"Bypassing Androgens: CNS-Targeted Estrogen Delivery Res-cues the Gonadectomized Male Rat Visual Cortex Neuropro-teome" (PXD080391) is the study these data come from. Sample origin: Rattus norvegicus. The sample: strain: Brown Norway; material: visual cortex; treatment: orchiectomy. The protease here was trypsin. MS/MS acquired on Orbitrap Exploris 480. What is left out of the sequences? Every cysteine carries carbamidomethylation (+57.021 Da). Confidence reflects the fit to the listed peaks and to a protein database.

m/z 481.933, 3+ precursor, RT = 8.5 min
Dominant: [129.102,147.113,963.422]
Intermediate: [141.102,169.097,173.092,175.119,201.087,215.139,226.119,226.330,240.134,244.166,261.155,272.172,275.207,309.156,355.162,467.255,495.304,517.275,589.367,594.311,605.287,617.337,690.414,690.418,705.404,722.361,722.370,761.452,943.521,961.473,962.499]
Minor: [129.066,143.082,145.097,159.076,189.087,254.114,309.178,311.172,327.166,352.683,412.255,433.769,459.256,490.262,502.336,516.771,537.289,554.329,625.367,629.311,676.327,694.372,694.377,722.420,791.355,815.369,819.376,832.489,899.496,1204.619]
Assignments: y1 +K (147.113); y2 +P (244.166); y4 +PA (412.255); y6 +AA (554.329); y7 +A (625.367); y8 +P (722.420); b4 (537.289); b6 +NA (722.370); b10^2+ (516.771); y1-H2O (129.102); b6-H2O^2+ (352.683); a6 (694.372)
First choice: HRKDNAPAAAPAPK (confidence 99%)
Modifications: none; Calculated monoisotopic mass: 1442.7742 Da; Matched intensity: 30%; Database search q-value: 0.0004; Protein match: FAD-linked sulfhydryl oxidase ALR (Gfer, Q63042)
Probably mixed in: EAATSNLKK, charge 2, m/z 481.27; its peaks: b2 (201.087); y2 (275.207); y4 (502.336); y5 (589.367); y6 (690.414); y7 (761.452); y8 (832.489)